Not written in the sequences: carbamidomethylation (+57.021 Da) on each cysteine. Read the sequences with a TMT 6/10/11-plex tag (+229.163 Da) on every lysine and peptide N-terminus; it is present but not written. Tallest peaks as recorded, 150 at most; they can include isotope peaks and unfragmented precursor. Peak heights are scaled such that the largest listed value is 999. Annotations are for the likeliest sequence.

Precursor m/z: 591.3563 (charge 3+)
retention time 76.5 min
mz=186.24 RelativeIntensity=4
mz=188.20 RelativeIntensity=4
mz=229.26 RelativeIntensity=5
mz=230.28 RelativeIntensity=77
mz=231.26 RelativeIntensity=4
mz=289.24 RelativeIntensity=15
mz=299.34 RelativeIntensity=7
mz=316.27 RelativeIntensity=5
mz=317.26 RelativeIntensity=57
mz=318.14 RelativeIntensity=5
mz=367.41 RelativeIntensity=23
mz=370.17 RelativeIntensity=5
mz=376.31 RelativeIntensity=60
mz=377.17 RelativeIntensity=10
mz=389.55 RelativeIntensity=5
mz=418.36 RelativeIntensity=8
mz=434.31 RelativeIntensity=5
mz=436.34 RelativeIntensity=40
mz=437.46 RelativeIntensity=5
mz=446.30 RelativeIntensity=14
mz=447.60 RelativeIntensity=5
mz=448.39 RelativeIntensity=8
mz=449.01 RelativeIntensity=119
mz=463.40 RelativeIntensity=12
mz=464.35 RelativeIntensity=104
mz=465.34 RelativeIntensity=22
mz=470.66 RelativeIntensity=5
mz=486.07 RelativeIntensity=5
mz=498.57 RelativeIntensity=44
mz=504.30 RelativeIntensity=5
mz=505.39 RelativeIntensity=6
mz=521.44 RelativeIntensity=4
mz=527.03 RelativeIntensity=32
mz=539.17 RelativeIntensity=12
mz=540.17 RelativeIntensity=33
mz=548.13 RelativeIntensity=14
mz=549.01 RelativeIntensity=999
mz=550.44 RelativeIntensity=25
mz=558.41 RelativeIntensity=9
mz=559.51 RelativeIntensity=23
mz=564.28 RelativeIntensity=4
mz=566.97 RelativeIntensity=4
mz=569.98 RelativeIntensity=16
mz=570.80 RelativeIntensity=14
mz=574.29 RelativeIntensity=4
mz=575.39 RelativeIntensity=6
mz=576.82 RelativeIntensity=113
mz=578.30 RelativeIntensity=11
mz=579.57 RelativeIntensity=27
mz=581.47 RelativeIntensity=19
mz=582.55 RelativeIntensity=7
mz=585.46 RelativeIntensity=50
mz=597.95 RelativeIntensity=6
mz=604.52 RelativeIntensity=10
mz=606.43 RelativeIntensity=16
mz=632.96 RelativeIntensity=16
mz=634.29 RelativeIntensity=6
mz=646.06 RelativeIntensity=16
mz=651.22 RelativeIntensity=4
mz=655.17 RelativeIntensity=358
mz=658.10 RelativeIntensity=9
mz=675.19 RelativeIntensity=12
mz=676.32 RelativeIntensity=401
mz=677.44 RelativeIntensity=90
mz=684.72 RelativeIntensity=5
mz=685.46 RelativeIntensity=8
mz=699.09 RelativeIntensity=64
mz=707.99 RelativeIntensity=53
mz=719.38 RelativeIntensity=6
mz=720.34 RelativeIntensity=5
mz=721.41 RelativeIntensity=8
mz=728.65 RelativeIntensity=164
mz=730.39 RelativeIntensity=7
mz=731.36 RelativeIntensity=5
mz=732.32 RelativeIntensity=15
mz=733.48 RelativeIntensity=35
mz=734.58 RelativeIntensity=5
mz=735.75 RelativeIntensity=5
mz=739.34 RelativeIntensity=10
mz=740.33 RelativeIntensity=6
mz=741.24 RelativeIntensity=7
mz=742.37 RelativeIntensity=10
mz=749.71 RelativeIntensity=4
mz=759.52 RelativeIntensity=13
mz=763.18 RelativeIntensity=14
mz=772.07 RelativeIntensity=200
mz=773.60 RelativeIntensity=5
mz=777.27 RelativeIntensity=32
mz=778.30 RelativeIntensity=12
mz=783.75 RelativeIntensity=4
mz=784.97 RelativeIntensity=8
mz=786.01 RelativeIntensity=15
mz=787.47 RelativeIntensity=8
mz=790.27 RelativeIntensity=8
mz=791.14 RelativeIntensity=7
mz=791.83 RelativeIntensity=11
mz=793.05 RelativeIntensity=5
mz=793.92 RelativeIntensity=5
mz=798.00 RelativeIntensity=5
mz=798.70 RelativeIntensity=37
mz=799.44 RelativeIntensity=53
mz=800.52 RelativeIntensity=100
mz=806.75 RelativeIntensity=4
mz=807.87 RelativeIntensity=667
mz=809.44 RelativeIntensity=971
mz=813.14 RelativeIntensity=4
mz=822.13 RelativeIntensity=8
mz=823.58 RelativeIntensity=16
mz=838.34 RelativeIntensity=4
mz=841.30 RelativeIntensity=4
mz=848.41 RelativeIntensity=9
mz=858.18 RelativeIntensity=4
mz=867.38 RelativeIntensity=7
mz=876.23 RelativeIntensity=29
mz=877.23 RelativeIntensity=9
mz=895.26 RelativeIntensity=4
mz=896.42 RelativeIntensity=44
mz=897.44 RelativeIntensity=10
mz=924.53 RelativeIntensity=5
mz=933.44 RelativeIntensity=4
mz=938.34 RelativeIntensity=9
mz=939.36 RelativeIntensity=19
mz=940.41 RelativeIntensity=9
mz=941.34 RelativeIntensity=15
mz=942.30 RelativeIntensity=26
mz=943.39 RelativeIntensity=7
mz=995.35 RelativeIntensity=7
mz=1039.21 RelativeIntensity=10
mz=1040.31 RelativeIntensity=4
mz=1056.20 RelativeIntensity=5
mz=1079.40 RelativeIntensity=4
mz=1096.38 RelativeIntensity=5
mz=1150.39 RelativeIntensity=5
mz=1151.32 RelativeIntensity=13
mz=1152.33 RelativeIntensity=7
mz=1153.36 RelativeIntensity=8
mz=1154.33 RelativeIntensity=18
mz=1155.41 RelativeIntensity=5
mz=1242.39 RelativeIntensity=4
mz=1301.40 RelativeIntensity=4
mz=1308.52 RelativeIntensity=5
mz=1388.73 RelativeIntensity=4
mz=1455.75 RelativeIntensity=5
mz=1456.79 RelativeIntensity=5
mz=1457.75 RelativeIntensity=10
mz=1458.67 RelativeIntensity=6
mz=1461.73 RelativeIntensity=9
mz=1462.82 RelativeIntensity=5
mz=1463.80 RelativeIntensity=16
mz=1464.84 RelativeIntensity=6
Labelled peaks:
376.31  y(1)
733.48  y(2)
367.41  y(2)²⁺
896.42  y(3)
449.01  y(3)²⁺
498.57  y(4)²⁺
549.01  y(5)²⁺
655.17  y(7)²⁺
728.65  y(8)²⁺
317.26  b(1)
464.35  b(2)
676.32  b(4)
777.27  b(5)
876.23  b(6)
699.09  b(8)²⁺
436.34  a(2)
585.46  precursor-H2O³⁺
377.17  y(1)+i
465.34  b(2)+i
677.44  b(4)+i
734.58  y(2)+i
778.30  b(5)+i
877.23  b(6)+i
897.44  y(3)+i
Proposed sequence: SFPDTVYKK
Conf.: firm
Other candidates: none close
Molecular formula: C75[13C]12H137N14[15N]3O21
Calculated monoisotopic mass: 1771.0489 Da
Bonds covered: 7 of 8
Organism: Homo sapiens
Neutral mass: 1771.047 Da
Order not fixed by the main ion series: P3-D4

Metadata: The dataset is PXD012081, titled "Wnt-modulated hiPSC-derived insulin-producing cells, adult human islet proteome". The sample material stems from Homo sapiens. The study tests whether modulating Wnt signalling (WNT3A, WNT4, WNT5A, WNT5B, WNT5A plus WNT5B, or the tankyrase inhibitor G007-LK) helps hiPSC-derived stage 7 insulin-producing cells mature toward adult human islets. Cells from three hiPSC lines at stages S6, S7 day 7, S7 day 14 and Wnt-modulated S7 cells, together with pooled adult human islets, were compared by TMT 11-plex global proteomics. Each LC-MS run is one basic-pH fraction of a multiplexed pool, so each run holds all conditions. Conditions of this sample: run type: fraction series; material: hiPSC-derived pancreatic endocrine cells and adult pancreatic islets (mixed in TMT pool); extract: basic pH reversed-phase peptide fraction. Proteolytic enzyme: trypsin. Run on Orbitrap Fusion, fragmented with CID. MS2 resolution: low (0.5 m/z tolerance).